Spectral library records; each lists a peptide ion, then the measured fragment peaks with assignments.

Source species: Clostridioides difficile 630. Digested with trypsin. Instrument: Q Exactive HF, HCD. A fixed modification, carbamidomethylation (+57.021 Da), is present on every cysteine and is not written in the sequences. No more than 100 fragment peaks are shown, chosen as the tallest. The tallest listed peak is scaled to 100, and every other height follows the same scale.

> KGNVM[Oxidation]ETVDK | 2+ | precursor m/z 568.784
(110.072 m/z, 6.52)
(110.926 m/z, 1.53)
(127.050 m/z, 1.73)
(129.092 m/z, 2.90)
(129.103 m/z, 55.08) = y1-H2O+
(130.087 m/z, 22.14) = y1-NH3+
(133.044 m/z, 5.32)
(136.076 m/z, 8.33)
(147.113 m/z, 26.10) = y1+
(157.062 m/z, 1.66)
(157.133 m/z, 1.88)
(158.092 m/z, 1.85)
(165.022 m/z, 1.51)
(168.113 m/z, 1.92) = b2-H2O+
(169.097 m/z, 2.02) = b2-NH3+
(175.119 m/z, 6.16)
(186.124 m/z, 2.87) = b2+
(203.102 m/z, 2.47)
(226.118 m/z, 8.41)
(244.130 m/z, 6.38) = y2-H2O+
(244.167 m/z, 1.47)
(245.114 m/z, 2.58) = y2-NH3+
(255.145 m/z, 8.74)
(262.140 m/z, 31.64) = y2+
(271.663 m/z, 3.53)
(272.172 m/z, 100.00) = a3+
(280.497 m/z, 1.35)
(283.139 m/z, 5.76) = b3-NH3+
(305.981 m/z, 3.22)
(329.157 m/z, 1.59) = b6-H2O++
(335.148 m/z, 1.90)
(361.208 m/z, 6.19) = y3+
(371.240 m/z, 9.92) = a4+
(380.168 m/z, 2.17) = b7-NH3++
(381.407 m/z, 1.99)
(382.210 m/z, 2.02) = b4-NH3+
(399.235 m/z, 2.24) = b4+
(408.209 m/z, 12.96)
(411.185 m/z, 1.67)
(423.167 m/z, 1.92)
(434.504 m/z, 1.47)
(462.256 m/z, 7.02) = y4+
(482.275 m/z, 2.62) = b5-CH4SO+
(509.237 m/z, 2.49)
(516.267 m/z, 2.52)
(527.783 m/z, 1.85)
(528.274 m/z, 8.45)
(535.974 m/z, 2.66)
(536.787 m/z, 46.88) = precursor-CH4SO++
(551.766 m/z, 1.52)
(559.775 m/z, 2.99) = precursor-H2O++
(560.274 m/z, 12.06) = precursor-NH3++
(624.761 m/z, 1.83)
(657.318 m/z, 1.96)
(674.334 m/z, 8.22) = y6-CH4SO+
(675.319 m/z, 6.31) = b6+
(712.361 m/z, 2.33) = b7-CH4SO+
(738.333 m/z, 8.24) = y6+
(758.348 m/z, 2.38) = b7-H2O+
(773.404 m/z, 2.10) = y7-CH4SO+
(776.374 m/z, 5.89)
(777.357 m/z, 1.94)
(811.433 m/z, 6.16) = b8-CH4SO+
(817.402 m/z, 2.04)
(837.418 m/z, 1.85)
(857.415 m/z, 2.41) = b8-H2O+
(875.442 m/z, 6.32)
(887.453 m/z, 2.25) = y8-CH4SO+
(926.469 m/z, 11.77)
(927.460 m/z, 3.63)
(944.466 m/z, 18.88) = y9-CH4SO+
(951.438 m/z, 3.47) = y8+
(990.457 m/z, 10.33) = b9+
(1008.465 m/z, 16.47) = y9+
Probability correct: 99%

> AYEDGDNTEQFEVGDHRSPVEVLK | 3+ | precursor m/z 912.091
(102.056 m/z, 2.86) = imm(E)
(106.818 m/z, 1.38)
(109.852 m/z, 1.27)
(119.048 m/z, 1.67)
(127.051 m/z, 2.25)
(129.103 m/z, 8.01) = y1-H2O+
(130.087 m/z, 2.97) = y1-NH3+
(136.064 m/z, 1.91)
(136.076 m/z, 79.98) = imm(Y)
(147.114 m/z, 11.33) = y1+
(173.056 m/z, 1.63) = internal DG
(186.124 m/z, 5.10)
(207.090 m/z, 2.27)
(207.113 m/z, 100.00) = a2+
(214.120 m/z, 3.05)
(227.065 m/z, 2.02)
(232.140 m/z, 3.36)
(235.108 m/z, 38.53) = b2+
(243.145 m/z, 7.81)
(260.198 m/z, 9.72) = y2+
(265.118 m/z, 6.06) = internal YE-CO
(271.140 m/z, 5.91)
(284.087 m/z, 1.88)
(293.115 m/z, 8.81) = internal YE
(305.993 m/z, 2.35)
(326.172 m/z, 1.51) = internal PVE
(359.265 m/z, 5.88) = y3+
(364.150 m/z, 3.54) = b3+
(377.182 m/z, 3.27)
(399.113 m/z, 1.80)
(408.142 m/z, 2.18) = internal YED
(418.109 m/z, 1.57)
(479.179 m/z, 2.10) = b4+
(488.304 m/z, 2.27) = y4+
(532.816 m/z, 17.30) = y9++
(596.193 m/z, 1.55)
(614.202 m/z, 3.39)
(615.195 m/z, 1.78)
(618.836 m/z, 6.26) = y11++
(644.863 m/z, 1.65)
(668.373 m/z, 10.99) = y12++
(676.832 m/z, 1.87)
(684.430 m/z, 5.50) = y6+
(706.362 m/z, 3.15)
(723.885 m/z, 1.72) = y13-H2O++
(725.239 m/z, 1.86)
(732.895 m/z, 6.59) = y13++
(733.384 m/z, 2.14)
(743.253 m/z, 1.53)
(771.458 m/z, 6.05) = y7+
(797.420 m/z, 1.96) = y14-H2O++
(805.427 m/z, 1.51)
(806.431 m/z, 12.12) = y14++
(861.445 m/z, 2.40) = y15-H2O++
(861.946 m/z, 9.67) = y15-NH3++
(863.410 m/z, 1.86)
(870.451 m/z, 8.26) = y15++
(871.421 m/z, 1.76)
(872.411 m/z, 1.97)
(925.963 m/z, 3.10) = y16-H2O++
(929.419 m/z, 1.72)
(934.981 m/z, 7.67) = y16++
(977.483 m/z, 2.15)
(985.504 m/z, 10.82) = y17++
(998.946 m/z, 2.18)
(1007.432 m/z, 2.02)
(1033.510 m/z, 2.51) = y18-H2O++
(1034.020 m/z, 3.49) = y18-NH3++
(1036.388 m/z, 2.38)
(1042.522 m/z, 16.11) = y18++
(1056.961 m/z, 2.91)
(1064.624 m/z, 27.61) = y9+
(1100.039 m/z, 3.48) = y19++
(1106.532 m/z, 1.71)
(1119.544 m/z, 3.51) = y20-H2O++
(1120.982 m/z, 1.70)
(1128.552 m/z, 15.25) = y20++
(1135.455 m/z, 2.46)
(1168.538 m/z, 2.17)
(1169.028 m/z, 6.23)
(1177.064 m/z, 2.66) = y21-H2O++
(1177.547 m/z, 11.66) = y21-NH3++
(1186.062 m/z, 20.54) = y21++
(1233.075 m/z, 1.99)
(1236.669 m/z, 5.72) = y11+
(1237.707 m/z, 1.72)
(1241.592 m/z, 10.59) = y22-H2O++
(1242.071 m/z, 10.19) = y22-NH3++
(1250.593 m/z, 14.40) = y22++
(1335.750 m/z, 3.00) = y12+
(1347.540 m/z, 5.94)
(1552.667 m/z, 2.62)
(1611.889 m/z, 1.74)
(1656.885 m/z, 1.86)
(1767.928 m/z, 1.70)
Probability correct: 99%

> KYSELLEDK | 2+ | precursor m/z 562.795
(101.108 m/z, 2.26) = a1+
(102.055 m/z, 2.23) = imm(E)
(110.072 m/z, 1.90)
(120.081 m/z, 9.45)
(129.091 m/z, 1.58)
(129.102 m/z, 100.00) = y1-H2O+
(129.114 m/z, 1.63)
(130.086 m/z, 16.61) = y1-NH3+
(133.043 m/z, 2.04)
(136.076 m/z, 17.42) = imm(Y)
(140.581 m/z, 2.35)
(141.066 m/z, 2.14)
(147.113 m/z, 32.94) = y1+
(167.082 m/z, 6.97)
(169.097 m/z, 1.53)
(173.129 m/z, 18.29)
(175.016 m/z, 1.62)
(175.119 m/z, 1.27)
(186.124 m/z, 14.94)
(195.076 m/z, 4.02)
(199.072 m/z, 1.59)
(201.124 m/z, 14.34)
(209.093 m/z, 1.29)
(210.693 m/z, 4.28)
(212.103 m/z, 8.95)
(214.119 m/z, 4.08)
(217.082 m/z, 6.17)
(226.119 m/z, 4.81)
(227.176 m/z, 1.73)
(228.171 m/z, 1.43)
(240.098 m/z, 6.97)
(243.134 m/z, 3.45)
(244.129 m/z, 1.74) = y2-H2O+
(245.114 m/z, 2.01) = y2-NH3+
(246.181 m/z, 10.91)
(247.145 m/z, 10.27)
(251.103 m/z, 1.58)
(262.140 m/z, 27.49) = y2+
(264.171 m/z, 1.39) = a2+
(274.156 m/z, 4.55) = b2-H2O+
(275.139 m/z, 4.02) = b2-NH3+
(284.161 m/z, 1.94)
(292.165 m/z, 4.87) = b2+
(312.156 m/z, 1.67) = internal SEL-H2O
(315.166 m/z, 29.23)
(315.203 m/z, 2.23)
(316.170 m/z, 47.32)
(317.172 m/z, 47.67)
(317.213 m/z, 1.81)
(330.167 m/z, 13.27) = internal SEL
(343.198 m/z, 1.51)
(344.200 m/z, 7.88)
(345.203 m/z, 8.74)
(355.197 m/z, 1.58)
(356.213 m/z, 1.56)
(358.162 m/z, 1.28) = internal LED
(360.224 m/z, 12.10)
(361.227 m/z, 20.86)
(362.135 m/z, 2.21) = internal YSE-H2O
(362.229 m/z, 25.95)
(363.187 m/z, 1.94)
(371.222 m/z, 1.60)
(373.173 m/z, 13.41) = y3-H2O+
(380.146 m/z, 4.11) = internal YSE
(386.241 m/z, 2.33)
(387.244 m/z, 6.17)
(388.245 m/z, 10.51)
(391.181 m/z, 10.07) = y3+
(415.238 m/z, 6.84)
(416.241 m/z, 12.04)
(443.251 m/z, 4.41) = internal SELL
(450.218 m/z, 5.66)
(456.288 m/z, 1.34)
(471.243 m/z, 1.28) = internal LLED
(475.224 m/z, 1.31)
(475.314 m/z, 1.38)
(486.280 m/z, 1.85)
(491.214 m/z, 1.55) = b4-NH3+
(493.229 m/z, 5.20) = internal YSEL
(504.269 m/z, 11.13) = y4+
(508.241 m/z, 1.50) = b4+
(527.306 m/z, 1.71)
(545.320 m/z, 2.18)
(554.285 m/z, 10.22) = precursor-NH3++
(579.264 m/z, 5.10)
(593.330 m/z, 1.43) = a5+
(617.352 m/z, 9.59) = y5+
(618.348 m/z, 1.23)
(621.324 m/z, 3.79) = b5+
(728.373 m/z, 1.35)
(734.409 m/z, 4.12) = b6+
(739.292 m/z, 14.29)
(746.397 m/z, 4.54) = y6+
(792.368 m/z, 1.27)
(815.418 m/z, 1.46) = y7-H2O+
(833.425 m/z, 39.64) = y7+
(863.452 m/z, 1.46) = b7+
(886.361 m/z, 8.89)
(978.478 m/z, 6.93) = b8+
(996.489 m/z, 28.61) = y8+
Probability correct: 99%